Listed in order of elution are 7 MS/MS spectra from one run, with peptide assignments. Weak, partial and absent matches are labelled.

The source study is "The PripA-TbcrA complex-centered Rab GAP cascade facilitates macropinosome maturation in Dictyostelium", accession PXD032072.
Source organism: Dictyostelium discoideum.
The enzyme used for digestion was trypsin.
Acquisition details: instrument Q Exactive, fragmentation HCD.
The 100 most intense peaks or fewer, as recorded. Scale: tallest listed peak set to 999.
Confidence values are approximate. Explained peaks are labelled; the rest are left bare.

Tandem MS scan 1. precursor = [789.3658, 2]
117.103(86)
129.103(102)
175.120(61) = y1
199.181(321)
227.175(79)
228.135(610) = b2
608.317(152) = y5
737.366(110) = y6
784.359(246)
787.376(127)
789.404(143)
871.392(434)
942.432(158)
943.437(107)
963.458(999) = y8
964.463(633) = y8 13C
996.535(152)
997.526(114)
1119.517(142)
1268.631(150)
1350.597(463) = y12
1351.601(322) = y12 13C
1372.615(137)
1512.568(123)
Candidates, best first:
#1 VQASNDPEEAFTNR 90%

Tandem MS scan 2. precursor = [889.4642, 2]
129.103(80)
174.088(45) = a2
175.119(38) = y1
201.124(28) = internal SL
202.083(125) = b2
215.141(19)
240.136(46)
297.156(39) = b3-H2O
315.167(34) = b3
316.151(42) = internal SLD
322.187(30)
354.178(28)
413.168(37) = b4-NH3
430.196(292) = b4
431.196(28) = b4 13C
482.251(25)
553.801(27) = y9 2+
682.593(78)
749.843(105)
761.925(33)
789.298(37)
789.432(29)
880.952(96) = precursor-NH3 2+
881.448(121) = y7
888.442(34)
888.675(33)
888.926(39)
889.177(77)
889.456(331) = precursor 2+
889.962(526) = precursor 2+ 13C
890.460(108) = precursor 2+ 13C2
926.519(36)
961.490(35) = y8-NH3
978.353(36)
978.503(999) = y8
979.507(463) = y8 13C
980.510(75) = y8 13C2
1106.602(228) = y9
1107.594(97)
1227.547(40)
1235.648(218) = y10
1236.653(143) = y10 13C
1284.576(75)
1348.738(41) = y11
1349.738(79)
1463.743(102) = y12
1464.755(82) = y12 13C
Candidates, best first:
#1 NSLDIEKPTYTNLNR 99%

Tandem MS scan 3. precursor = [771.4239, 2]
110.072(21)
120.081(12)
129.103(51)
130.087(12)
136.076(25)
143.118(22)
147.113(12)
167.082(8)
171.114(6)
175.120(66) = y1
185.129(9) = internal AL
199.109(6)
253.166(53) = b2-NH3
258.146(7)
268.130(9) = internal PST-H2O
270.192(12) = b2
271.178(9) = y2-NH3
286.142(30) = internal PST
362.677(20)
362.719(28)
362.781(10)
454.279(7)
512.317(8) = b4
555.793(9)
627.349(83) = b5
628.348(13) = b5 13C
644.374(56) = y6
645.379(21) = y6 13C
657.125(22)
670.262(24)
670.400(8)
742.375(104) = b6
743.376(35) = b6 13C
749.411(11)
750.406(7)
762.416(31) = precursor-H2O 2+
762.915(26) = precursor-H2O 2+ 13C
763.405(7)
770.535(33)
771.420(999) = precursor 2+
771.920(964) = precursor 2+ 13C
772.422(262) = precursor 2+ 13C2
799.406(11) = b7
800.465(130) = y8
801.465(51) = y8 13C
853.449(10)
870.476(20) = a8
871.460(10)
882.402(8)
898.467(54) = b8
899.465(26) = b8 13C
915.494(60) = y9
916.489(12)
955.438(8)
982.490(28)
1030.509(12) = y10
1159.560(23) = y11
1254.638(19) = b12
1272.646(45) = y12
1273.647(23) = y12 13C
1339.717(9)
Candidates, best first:
#1 IRLEDDGVPSTALR 99%

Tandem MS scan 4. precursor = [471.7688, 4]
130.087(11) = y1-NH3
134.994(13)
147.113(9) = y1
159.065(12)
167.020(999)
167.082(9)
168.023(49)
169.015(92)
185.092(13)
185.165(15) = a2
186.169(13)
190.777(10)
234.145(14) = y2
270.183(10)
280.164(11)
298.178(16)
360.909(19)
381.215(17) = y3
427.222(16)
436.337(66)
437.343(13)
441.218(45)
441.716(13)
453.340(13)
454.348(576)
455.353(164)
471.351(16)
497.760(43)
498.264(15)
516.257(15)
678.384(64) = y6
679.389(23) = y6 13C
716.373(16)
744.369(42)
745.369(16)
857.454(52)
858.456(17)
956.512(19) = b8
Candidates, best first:
#1 VLFRPDVEHLPSIFSK 90%

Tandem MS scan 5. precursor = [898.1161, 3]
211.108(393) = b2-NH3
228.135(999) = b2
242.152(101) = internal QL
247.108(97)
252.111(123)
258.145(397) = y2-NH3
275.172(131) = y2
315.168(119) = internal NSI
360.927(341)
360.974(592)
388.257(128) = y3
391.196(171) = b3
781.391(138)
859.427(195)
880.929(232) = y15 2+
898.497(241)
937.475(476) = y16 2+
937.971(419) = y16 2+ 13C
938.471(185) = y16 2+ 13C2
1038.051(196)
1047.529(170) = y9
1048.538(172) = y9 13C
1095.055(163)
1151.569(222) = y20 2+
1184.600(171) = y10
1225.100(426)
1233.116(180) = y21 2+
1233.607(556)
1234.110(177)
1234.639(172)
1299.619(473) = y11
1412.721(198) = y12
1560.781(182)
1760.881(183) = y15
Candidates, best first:
#1 VQYNNSILNYAIDHSDQLTDIQK 90%

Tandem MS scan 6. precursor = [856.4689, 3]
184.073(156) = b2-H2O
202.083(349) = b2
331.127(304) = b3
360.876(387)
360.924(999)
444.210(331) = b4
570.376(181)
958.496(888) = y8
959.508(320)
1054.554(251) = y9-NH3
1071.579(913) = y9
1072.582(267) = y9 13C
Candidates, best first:
#1 NSEIILKDLENNIINNNQDIIK 60%
#2 something else 40%

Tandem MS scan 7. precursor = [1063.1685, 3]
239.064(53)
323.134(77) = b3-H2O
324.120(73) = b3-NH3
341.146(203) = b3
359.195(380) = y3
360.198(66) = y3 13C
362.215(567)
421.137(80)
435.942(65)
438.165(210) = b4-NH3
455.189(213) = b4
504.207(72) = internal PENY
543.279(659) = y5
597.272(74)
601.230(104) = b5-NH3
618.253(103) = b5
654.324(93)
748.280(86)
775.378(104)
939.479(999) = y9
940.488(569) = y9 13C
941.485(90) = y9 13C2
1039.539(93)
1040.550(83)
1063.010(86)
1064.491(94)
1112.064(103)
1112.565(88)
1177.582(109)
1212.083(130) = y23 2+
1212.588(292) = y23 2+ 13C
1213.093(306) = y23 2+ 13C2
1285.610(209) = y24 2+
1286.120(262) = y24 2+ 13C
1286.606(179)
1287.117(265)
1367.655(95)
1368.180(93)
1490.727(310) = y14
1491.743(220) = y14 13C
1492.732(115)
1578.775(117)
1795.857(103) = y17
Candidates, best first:
#1 NPENYFAEVEQAAFSPSHMVPGIEPSPDK 90%